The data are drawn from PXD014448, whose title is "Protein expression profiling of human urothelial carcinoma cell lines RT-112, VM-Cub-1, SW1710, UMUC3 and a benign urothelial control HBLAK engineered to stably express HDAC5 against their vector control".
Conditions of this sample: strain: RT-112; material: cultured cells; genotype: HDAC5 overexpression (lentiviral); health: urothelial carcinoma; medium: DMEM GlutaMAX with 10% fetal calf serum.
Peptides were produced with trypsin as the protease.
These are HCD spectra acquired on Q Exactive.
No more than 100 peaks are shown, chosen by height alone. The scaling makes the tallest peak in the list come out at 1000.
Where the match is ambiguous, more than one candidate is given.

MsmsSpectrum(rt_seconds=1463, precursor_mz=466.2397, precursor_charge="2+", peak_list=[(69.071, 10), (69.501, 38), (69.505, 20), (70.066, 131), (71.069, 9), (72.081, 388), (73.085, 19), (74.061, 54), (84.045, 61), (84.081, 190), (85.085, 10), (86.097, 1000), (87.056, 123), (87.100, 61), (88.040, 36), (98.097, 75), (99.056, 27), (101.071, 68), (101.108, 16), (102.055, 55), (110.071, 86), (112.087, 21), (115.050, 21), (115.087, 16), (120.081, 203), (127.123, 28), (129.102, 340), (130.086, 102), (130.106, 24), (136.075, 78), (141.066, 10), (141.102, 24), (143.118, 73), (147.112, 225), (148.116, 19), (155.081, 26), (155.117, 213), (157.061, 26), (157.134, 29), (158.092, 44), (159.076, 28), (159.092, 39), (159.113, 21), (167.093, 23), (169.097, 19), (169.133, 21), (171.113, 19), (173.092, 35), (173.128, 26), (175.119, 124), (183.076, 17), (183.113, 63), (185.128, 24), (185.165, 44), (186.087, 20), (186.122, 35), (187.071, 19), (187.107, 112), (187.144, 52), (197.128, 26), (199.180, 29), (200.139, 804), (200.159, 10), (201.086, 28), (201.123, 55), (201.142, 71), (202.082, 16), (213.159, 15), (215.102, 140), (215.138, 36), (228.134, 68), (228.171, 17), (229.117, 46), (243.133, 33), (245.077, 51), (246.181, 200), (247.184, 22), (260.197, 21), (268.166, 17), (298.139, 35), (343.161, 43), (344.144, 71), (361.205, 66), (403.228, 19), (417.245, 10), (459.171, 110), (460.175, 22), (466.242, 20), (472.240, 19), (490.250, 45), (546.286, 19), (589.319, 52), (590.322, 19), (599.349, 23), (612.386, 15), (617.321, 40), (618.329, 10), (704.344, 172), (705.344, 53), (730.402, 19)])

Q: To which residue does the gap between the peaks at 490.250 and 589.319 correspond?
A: A gap of 99.069 fits valine (V), residue mass 99.068.

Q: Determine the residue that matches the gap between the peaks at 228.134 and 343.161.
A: The gap comes to 115.027. The residue that fits is aspartate (D), residue mass 115.027.

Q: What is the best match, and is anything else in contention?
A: (cam)-GLDVEDVK
Reliability: high

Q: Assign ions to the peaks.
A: 72.081 Imm-V | 73.085 Imm-V iso1 | 84.045 Imm-E-H2O | 84.081 Imm-K-NH3 | 85.085 Imm-K-NH3 iso1 | 86.097 Imm-L/I | 87.056 a1 | 87.100 Imm-L/I iso1 | 88.040 Imm-D | 101.108 Imm-K | 102.055 Imm-E | 115.050 b1 | 129.102 y1-H2O | 130.086 y1-NH3 | 130.106 y1-H2O iso1 | 147.112 y1 | 148.116 y1 iso1 | 187.107 int(DV-CO) | 200.139 a2 | 201.123 int(LD-CO) | 215.102 int(DV) | 228.134 b2 | 228.171 y2-H2O | 229.117 int(LD) | 245.077 int(ED) | 246.181 y2 | 247.184 y2 iso1 | 343.161 b3 | 344.144 int(DVE) | 361.205 y3 | 459.171 int(DVED) | 460.175 int(DVED) iso1 | 466.242 parent^2 | 472.240 y4-H2O | 490.250 y4 | 589.319 y5 | 590.322 y5 iso1 | 704.344 y6 | 705.344 y6 iso1